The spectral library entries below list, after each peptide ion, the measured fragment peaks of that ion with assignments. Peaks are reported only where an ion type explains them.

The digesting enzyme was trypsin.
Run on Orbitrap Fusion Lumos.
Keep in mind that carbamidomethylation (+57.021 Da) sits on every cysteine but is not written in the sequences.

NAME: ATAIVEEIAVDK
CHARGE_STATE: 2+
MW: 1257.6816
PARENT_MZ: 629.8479
         m/z     相対強度 [%]           帰属
     129.103           52       y1-H2O
     130.086           13       y1-NH3
     145.097           12           a2
     147.113           33           y1
     155.082           35       b2-H2O
     173.092           13           b2
     226.119           79       b3-H2O
     244.130           33           b3
     262.140           22           y2
     329.220           14           a4
     357.215           11           b4
     358.163           14     int(VEE)
     361.208           17           y3
     432.246           33           y4
     443.213           16    int(EEIA)
     471.245           16    int(IVEE)
     545.327           18           y5
     585.315           10           b6
     674.373           21           y6
     785.409            8       y7-H2O
     803.411           63           y7
     902.479          100           y8
    1015.570           64           y9
    1086.598           30          y10
Probability correct: 99%

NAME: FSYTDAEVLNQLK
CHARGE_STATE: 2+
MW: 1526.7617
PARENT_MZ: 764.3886
         m/z     相対強度 [%]           帰属
     129.102           15       y1-H2O
     130.086           10       y1-NH3
     136.076          100   immonium Y
     147.112           18           y1
     201.087            5      int(AE)
     201.124            5   int(EV-CO)
     207.113           26           a2
     217.097            7       b2-H2O
     223.108           16   int(SY-CO)
     228.134            4      int(LN)
     229.119            4      int(EV)
     235.108           17           b2
     237.123           11   int(YT-CO)
     243.109           13      int(NQ)
     247.108            5  int(YT-H2O)
     251.102            8      int(SY)
     260.196           10           y2
     265.118           10      int(YT)
     282.145            3 int(AEV-H2O)
     288.120            6     int(TDA)
     300.156            7     int(AEV)
     316.115           10     int(DAE)
     356.193           18     int(LNQ)
     370.245            6       y3-H2O
     371.230           12       y3-NH3
     388.255            9           y3
     415.184           10    int(DAEV)
     417.163            9    int(TDAE)
     485.271           13       y4-NH3
     502.298           37           y4
     598.357            6       y5-NH3
     615.383           37           y5
     714.450           30           y6
     825.481            3       y7-H2O
     843.492           27           y7
     914.531           35           y8
    1012.533            3       y9-NH3
    1029.551           48           y9
    1112.585            3      y10-H2O
    1113.576            4      y10-NH3
    1130.605           41          y10
    1293.669           14          y11
    1380.696            8          y12
Probability correct: 99%

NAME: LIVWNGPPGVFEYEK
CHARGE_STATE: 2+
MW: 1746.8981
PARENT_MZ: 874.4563
         m/z     相対強度 [%]           帰属
     147.110            8           y1
     155.082            9      int(GP)
     159.092           35   immonium W
     199.181           77           a2
     227.175          100           b2
     252.133            4     int(GPP)
     254.150            7     int(PGV)
     258.158           12   int(VW-CO)
     265.117            3   int(EY-CO)
     276.156            6           y2
     277.118           10      int(FE)
     286.155           16      int(VW)
     293.113            5      int(EY)
     301.129           11      int(WN)
     309.156            4    int(GPPG)
     326.244           14           b3
     351.203           12    int(PPGV)
     358.152            8     int(WNG)
     401.218            5    int(PGVF)
     439.217           16           y3
     440.176            4     int(FEY)
     457.220            5    int(VWNG)
     498.269            7   int(PPGVF)
     512.330            3           b4
     530.262            6   int(PGVFE)
     533.262           10         y9²⁺
     550.249            6       y4-H2O
     568.261           13           y4
     626.363            3           b5
     627.312           13  int(PPGVFE)
     715.326           42           y5
     814.411            3           y6
     871.412            7           y7
     950.457            3       y8-H2O
     968.464           60           y8
    1047.498            6       y9-H2O
    1065.517           91           y9
    1104.552            4      y10-H2O
    1122.536           62          y10
    1219.559            8      y11-NH3
    1236.584           23          y11
    1405.644            5      y12-NH3
    1422.658           13          y12
Probability correct: 99%

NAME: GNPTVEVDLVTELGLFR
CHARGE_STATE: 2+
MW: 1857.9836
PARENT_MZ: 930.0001
         m/z     相対強度 [%]           帰属
     171.112           13      int(LG)
     172.072            3           b2
     173.128            3   int(TV-CO)
     175.119           18           y1
     183.113            5  int(TV-H2O)
     201.123            9      int(TV)
     213.159            3      int(LV)
     215.138            8   int(EL-CO)
     229.118            7      int(VE)
     233.164            4   int(LF-CO)
     243.133            6      int(EL)
     261.157            7      int(LF)
     280.166           10 int(PTV-H2O)
     298.175            5     int(PTV)
     300.152            4     int(ELG)
     352.162           18       b4-H2O
     353.148            5       b4-NH3
     427.219           13    int(PTVE)
     451.222            5       b5-H2O
     492.294            7           y4
     598.278            4           b6
     605.373           14           y5
     734.419            9           y6
     835.465           23           y7
     934.528           37           y8
    1047.615           47           y9
    1162.637           78          y10
    1261.703           64          y11
    1390.752          100          y12
    1489.813           36          y13
    1590.866           21          y14
Probability correct: 99%